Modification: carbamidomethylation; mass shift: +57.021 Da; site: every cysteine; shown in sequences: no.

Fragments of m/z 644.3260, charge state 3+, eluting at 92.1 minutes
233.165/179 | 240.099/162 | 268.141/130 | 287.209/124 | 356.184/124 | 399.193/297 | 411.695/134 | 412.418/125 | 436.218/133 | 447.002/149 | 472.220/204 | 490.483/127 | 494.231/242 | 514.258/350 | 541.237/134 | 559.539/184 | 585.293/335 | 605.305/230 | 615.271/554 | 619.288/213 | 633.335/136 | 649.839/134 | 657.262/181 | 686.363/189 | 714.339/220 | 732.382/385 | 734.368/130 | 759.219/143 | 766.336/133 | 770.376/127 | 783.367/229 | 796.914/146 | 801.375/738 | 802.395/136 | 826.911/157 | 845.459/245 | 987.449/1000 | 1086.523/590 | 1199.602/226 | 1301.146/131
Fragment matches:
ion	m/z
a(2)+	233.17
y(3)+	399.19
internal-ADWV	472.22
y(8)++	494.23
y(5)+	615.27
y(11)++	649.84
y(6)+	714.34
b(6)+	732.38
y(12)-NH3++	734.37
y(7)-H2O+	783.37
y(7)+	801.38
y(14)-H2O++	826.91
b(7)+	845.46
y(8)+	987.45
y(9)+	1086.52
y(10)+	1199.60
Putative peptide: IFADWVLVWSVTDHDK [near certain]
Modifications: none
Elemental formula: C92H131N21O25
Mass error: -3.3 ppm
Share of listed intensity explained: 58%
Cleavages seen: 8 of 15
Protein match: Saxitoxin and tetrodotoxin-binding protein 1-like (LOC116064680, A0A8C9ZCQ8)
Neutral mass: 1929.956 Da

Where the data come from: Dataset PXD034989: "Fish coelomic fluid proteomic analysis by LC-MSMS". Proteolysis: trypsin. Data were collected on timsTOF Pro.